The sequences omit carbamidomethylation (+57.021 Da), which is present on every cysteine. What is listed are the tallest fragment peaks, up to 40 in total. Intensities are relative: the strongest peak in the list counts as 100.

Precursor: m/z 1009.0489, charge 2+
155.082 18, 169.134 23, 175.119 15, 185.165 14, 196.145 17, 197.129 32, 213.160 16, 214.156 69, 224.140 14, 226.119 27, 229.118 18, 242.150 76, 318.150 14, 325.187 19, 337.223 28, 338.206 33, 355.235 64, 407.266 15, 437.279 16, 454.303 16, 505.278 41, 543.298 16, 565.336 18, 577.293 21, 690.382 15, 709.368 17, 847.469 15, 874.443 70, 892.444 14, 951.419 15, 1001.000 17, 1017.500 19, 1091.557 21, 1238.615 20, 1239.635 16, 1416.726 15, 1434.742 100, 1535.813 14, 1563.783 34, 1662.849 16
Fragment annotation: 577.29 y6, 690.38 y7 +I, 1091.56 y10 +AQW(+15.99), 1238.62 y11 +F, 1434.74 y13 +PV, 1563.78 y14 +E, 1662.85 y15 +V, 242.15 b2 +QI, 355.24 b3 +L, 454.30 b4 +V, 874.44 y8-H2O, 1416.73 y13-H2O, 709.37 y13-NH3²⁺, 224.14 b2-H2O, 337.22 b3-H2O, 338.21 b3-NH3, 437.28 b4-NH3, 565.34 b5-H2O, 214.16 a2, 169.13 internal PV-CO, 185.17 internal LV-CO, 197.13 internal PV, 213.16 internal LV, 229.12 internal VE
Top candidate: QILVEPVFAQW(+15.99)IQASSGK 75%
Measured neutral mass: 2016.083 Da

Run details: The peptides come from proteins digested with trypsin. Mass spectrometer used: Q Exactive.